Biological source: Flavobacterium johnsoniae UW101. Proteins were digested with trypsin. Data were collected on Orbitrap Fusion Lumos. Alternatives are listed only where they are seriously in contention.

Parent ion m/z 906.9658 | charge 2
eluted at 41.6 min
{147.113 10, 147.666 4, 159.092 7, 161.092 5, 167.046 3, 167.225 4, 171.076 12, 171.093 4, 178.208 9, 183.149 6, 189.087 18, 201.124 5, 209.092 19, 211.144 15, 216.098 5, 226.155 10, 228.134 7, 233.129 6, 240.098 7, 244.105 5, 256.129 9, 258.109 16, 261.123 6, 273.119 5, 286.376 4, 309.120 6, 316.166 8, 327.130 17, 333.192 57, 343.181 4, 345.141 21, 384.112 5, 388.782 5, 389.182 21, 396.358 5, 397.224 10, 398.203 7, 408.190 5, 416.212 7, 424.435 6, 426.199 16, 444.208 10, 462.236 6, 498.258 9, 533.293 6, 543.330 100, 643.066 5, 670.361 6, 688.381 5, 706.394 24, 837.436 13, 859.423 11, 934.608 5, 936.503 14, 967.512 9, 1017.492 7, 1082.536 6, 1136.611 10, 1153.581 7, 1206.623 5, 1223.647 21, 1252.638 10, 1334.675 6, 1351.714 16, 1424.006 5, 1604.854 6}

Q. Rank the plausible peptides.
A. STSSVQSSLVMYPIWK
Confidence: high

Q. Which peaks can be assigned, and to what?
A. 543.330: y4, 333.192: y2, 706.394: y5, 345.141: b4-H2O, 1223.647: y10, 189.087: b2, 1351.714: y11, 258.109: b3-H2O, 211.144: int. PI, 936.503: y7, 837.436: y6, 171.076: b2-H2O, 859.423: b9-H2O, 444.208: b5-H2O, 147.113: y1, 397.224: int. PIW, 1136.611: y9, 316.166: y2-NH3, 159.092: imm. W, 228.134: int. VQ, 416.212: int. QSSL, 183.149: int. PI-CO, 1334.675: y11-NH3, 261.123: int. YP, 233.129: int. YP-CO, 1206.623: y10-NH3, 216.098: int. QS, 201.124: int. SL, 161.092: a2

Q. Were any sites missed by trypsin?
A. None present.

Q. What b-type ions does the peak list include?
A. b2.